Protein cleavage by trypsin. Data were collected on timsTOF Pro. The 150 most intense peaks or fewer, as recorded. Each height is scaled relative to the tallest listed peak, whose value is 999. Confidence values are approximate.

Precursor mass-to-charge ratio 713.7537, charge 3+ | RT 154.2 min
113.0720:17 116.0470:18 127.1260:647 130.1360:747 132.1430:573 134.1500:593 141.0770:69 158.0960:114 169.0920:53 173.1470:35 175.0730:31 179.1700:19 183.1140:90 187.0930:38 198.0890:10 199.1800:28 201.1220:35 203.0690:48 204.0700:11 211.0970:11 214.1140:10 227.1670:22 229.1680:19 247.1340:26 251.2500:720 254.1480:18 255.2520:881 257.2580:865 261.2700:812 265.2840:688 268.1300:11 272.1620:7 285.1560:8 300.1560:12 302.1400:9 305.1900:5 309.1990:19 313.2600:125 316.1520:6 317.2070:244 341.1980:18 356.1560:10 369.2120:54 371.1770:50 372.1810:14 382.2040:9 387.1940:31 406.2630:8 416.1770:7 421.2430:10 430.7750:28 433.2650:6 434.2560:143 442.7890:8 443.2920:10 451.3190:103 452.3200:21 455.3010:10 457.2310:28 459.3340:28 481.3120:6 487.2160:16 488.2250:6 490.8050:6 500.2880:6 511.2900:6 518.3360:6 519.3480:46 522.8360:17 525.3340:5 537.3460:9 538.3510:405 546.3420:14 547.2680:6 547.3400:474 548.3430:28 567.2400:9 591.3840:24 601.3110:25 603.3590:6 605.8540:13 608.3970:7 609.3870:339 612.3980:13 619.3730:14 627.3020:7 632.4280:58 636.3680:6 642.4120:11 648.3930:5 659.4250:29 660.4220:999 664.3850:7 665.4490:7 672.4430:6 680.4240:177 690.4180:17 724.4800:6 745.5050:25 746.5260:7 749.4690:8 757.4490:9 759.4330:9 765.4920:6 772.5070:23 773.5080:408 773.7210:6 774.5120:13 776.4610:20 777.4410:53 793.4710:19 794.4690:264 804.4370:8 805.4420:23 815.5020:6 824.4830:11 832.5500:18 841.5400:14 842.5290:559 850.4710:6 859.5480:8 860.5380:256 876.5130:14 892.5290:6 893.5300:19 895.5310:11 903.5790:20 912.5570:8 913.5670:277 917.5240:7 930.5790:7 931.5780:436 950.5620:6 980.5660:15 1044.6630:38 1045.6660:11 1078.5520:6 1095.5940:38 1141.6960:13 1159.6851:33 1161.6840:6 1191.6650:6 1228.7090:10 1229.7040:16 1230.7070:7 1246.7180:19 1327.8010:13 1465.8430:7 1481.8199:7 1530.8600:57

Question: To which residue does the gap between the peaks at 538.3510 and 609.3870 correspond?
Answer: Here the gap is 71.0360, a match for alanine (A) with its residue mass of 71.0371.

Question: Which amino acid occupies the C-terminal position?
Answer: K, lysine.

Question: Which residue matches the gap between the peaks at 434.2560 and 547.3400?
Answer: The gap comes to 113.0840. The residue that fits is leucine or isoleucine (L/I), residue mass 113.0841.

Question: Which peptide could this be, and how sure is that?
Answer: (tmtpro)-ELLLSAIDSVNAASK(tmtpro)
Probability: 0.99

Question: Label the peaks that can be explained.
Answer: 451.3190 y1 | 538.3510 y2 | 609.3870 y3 | 680.4240 y4 | 794.4690 y5 | 893.5300 y6 | 980.5660 y7 | 1095.5940 y8 | 434.2560 b1 | 547.3400 b2 | 660.4220 b3 | 773.5080 b4 | 860.5380 b5 | 931.5780 b6 | 1044.6630 b7 | 1159.6851 b8 | 1246.7180 b9 | 1530.8600 b12 | 776.4610 y5-H2O | 777.4410 y5-NH3 | 876.5130 y6-NH3 | 642.4120 b3-H2O | 842.5290 b5-H2O | 913.5670 b6-H2O | 1228.7090 b9-H2O | 406.2630 a1 | 519.3480 a2 | 632.4280 a3 | 832.5500 a5 | 903.5790 a6 | 183.1140 int(LS-H2O) | 201.1220 int(LS) | 254.1480 int(LSA-H2O) | 272.1620 int(LSA) | 285.1560 int(VNA) | 300.1560 int(AID) | 316.1520 int(IDS) | 416.1770 int(DSVN) | 127.1260 reporter | 130.1360 reporter | 132.1430 reporter | 134.1500 reporter | 452.3200 y1 M+1 | 548.3430 b2 M+1 | 774.5120 b4 M+1 | 1045.6660 b7 M+1

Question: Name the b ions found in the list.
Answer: b1, b2, b3, b4, b5, b6, b7, b8, b9 and b12.

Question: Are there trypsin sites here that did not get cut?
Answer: No.

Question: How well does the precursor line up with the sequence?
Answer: Referenced to the computed m/z of 713.7554, the error is -2.4 ppm.

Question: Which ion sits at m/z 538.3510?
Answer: What appears at m/z 538.3510 is y2, namely the last 2 residues (SK), charge 1+.